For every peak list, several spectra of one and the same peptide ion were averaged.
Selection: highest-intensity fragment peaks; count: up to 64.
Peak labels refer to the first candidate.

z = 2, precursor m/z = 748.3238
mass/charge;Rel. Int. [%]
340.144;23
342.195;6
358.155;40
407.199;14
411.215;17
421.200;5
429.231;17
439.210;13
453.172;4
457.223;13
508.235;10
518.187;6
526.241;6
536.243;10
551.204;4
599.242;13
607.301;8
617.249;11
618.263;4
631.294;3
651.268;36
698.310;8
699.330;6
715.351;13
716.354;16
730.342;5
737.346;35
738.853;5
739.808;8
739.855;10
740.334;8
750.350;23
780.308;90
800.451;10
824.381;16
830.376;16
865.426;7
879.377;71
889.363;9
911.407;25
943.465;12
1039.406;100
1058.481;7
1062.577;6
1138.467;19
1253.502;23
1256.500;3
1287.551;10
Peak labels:
| m/z | ion |
|---|---|
| 407.199 | y3 +TMR |
| 536.243 | y4 +E |
| 651.268 | y5 +D |
| 780.308 | y6 +E |
| 879.377 | y7 +V |
| 1039.406 | y8 +C[+57.0215] |
| 1138.467 | y9 +V |
| 1253.502 | y10 +D |
| 358.155 | b3 +ELD |
| 457.223 | b4 +V |
| 617.249 | b5 +C[+57.0215] |
| 340.144 | b3-H2O |
| 439.210 | b4-H2O |
| 599.242 | b5-H2O |
| 698.310 | b6-H2O |
| 429.231 | a4 |
| 739.808 | p-NH3++ |
| 618.263 | b5 isotope |
Top candidate: ELDVC[+57.0215]VEDETMR (99%)
Backbone bonds with an ion: 8 of 11 | Order taken from the database: E1-L2, T10-R12

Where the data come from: Sampled organism(s): Zea mays. MS2 fragmentation method: CID.